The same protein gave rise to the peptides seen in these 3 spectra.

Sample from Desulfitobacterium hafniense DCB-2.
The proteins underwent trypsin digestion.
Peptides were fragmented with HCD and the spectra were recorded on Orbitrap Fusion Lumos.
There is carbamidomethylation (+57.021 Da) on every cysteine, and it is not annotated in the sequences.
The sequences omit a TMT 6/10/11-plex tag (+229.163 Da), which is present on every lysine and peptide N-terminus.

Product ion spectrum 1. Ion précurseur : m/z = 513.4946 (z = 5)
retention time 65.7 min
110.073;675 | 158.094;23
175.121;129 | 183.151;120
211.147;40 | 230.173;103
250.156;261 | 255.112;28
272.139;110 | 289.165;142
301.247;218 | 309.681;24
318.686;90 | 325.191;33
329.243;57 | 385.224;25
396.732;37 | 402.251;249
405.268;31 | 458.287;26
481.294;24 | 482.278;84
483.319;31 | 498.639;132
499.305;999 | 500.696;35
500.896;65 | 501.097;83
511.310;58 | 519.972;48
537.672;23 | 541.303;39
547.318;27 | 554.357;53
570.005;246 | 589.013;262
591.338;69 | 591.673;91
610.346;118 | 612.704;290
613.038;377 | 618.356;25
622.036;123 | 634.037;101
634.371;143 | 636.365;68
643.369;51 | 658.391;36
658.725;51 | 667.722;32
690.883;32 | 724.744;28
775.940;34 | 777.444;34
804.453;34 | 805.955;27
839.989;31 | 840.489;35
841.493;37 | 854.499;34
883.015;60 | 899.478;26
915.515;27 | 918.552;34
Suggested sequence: VM[+15.9949]AAVRPDKDVDGVHPINR [firm]
Fragment annotation:
y1: 175.121
y2: 289.165
y3: 402.251
y4: 499.305
y4^2: 250.156
y5: 636.365
y5^2: 318.686
y7^2: 396.732
b1: 329.243
b3: 547.318
b4: 618.356
b10^3: 519.972
b12^3: 591.338
b13^3: 610.346
b14^3: 643.369
y1-NH3: 158.094
y2-NH3: 272.139
y3-NH3: 385.224
y4-H2O: 481.294
y4-NH3: 482.278
b3-CH4SO: 483.319
b4-CH4SO: 554.357
a1: 301.247
precursor-CH4SO^5: 500.696
internal PI-CO: 183.151
internal PI: 211.147
internal PIN: 325.191
internal PDKDVD: 899.478
immonium H: 110.073
intact tag: 230.173
precursor-CH4SO^5 M+1: 500.896
precursor-CH4SO^5 M+2: 501.097
b12^3 M+1: 591.673

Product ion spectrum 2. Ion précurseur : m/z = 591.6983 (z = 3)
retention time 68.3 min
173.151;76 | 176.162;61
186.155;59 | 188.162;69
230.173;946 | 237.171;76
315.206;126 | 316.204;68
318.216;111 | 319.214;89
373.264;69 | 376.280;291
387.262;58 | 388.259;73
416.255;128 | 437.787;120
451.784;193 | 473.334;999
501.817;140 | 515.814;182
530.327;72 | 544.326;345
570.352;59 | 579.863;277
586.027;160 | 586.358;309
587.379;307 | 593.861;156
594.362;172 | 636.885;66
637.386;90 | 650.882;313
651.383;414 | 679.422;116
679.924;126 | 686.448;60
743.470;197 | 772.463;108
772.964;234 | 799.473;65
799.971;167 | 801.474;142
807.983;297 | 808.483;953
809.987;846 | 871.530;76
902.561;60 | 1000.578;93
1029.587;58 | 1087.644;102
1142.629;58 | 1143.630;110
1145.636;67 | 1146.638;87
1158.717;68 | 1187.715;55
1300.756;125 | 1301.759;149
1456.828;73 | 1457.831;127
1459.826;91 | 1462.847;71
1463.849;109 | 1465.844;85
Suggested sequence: WKEQGVNPK [firm]
Fragment annotation:
y1: 376.280
y2: 473.334
y2^2: 237.171
y3: 587.379
y4: 686.448
y5: 743.470
y6: 871.530
y7: 1000.578
y8^2: 679.422
b1: 416.255
b2^2: 387.262
b3: 902.561
b3^2: 451.784
b4^2: 515.814
b5: 1087.644
b5^2: 544.326
b6^2: 593.861
b7: 1300.756
b7^2: 650.882
y3-NH3: 570.352
a1: 388.259
precursor-NH3^3: 586.027
intact tag: 230.173
precursor-NH3^3 M+1: 586.358
b6^2 M+1: 594.362
b7^2 M+1: 651.383
y8^2 M+1: 679.924
b7 M+1: 1301.759

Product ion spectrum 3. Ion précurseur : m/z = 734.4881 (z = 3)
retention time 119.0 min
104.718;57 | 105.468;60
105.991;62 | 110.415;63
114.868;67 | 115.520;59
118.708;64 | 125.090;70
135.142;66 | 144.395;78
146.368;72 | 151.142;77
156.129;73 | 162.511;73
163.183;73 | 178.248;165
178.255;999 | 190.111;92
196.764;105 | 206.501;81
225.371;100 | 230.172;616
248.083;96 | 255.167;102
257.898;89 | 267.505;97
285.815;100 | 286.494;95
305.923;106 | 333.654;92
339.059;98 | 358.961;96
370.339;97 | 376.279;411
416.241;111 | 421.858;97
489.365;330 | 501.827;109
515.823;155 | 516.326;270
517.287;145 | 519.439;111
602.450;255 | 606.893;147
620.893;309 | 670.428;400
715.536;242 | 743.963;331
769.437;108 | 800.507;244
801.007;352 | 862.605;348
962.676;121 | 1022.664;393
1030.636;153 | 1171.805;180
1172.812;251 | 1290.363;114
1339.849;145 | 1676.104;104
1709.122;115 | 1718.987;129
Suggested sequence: GETVGKPLVFLILK [firm]
Fragment annotation:
y1: 376.279
y2: 489.365
y3: 602.450
y4: 715.536
y5: 862.605
y8: 1171.805
b2: 416.241
b3: 517.287
b6: 1030.636
b6^2: 515.823
b8^2: 620.893
b9: 1339.849
b9^2: 670.428
b10^2: 743.963
b11^2: 800.507
intact tag: 230.172
b11^2 M+1: 801.007
y8 M+1: 1172.812

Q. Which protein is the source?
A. Bifunctional protein FolD 2 (folD2, Q24UZ7).

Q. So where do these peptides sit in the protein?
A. WKEQGVNPK (25-33), VMAAVRPDKDVDGVHPINR (108-126), GETVGKPLVFLILK (166-179).

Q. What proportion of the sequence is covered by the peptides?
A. Of 284 residues, they cover 42 (15%).